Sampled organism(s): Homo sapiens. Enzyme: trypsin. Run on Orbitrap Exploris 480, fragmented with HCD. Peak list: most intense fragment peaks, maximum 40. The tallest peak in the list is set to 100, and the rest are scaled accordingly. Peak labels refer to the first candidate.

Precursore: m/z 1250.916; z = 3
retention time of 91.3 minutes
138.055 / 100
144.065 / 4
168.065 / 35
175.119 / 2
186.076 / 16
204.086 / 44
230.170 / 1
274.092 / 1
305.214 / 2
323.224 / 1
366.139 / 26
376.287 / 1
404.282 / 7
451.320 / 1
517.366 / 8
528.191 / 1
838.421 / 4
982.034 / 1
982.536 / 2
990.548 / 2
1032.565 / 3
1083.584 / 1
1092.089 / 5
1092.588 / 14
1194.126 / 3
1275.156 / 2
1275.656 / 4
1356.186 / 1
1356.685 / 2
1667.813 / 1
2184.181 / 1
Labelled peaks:
138.055  ox HexNAc fragment
144.065  ox HexNAc fragment
168.065  ox HexNAc-2H2O
175.119  y1
186.076  ox HexNAc-H2O
204.086  ox HexNAc
305.214  whole tag
366.139  ox HexHexNAc
376.287  a1
404.282  b1
517.366  b2
528.191  ox Hex2HexNAc
838.421  y6
990.548  Y0^2
1092.089  Y1^2
Best match: [+304.2071]-VLPVNVTDYC[+57.0215]QLVR carrying about 1769 Da of N-glycan of unsettled composition, taking the precursor as the M+2 isotope peak
Match confidence: 0.90
Neutral mass: 3749.726 Da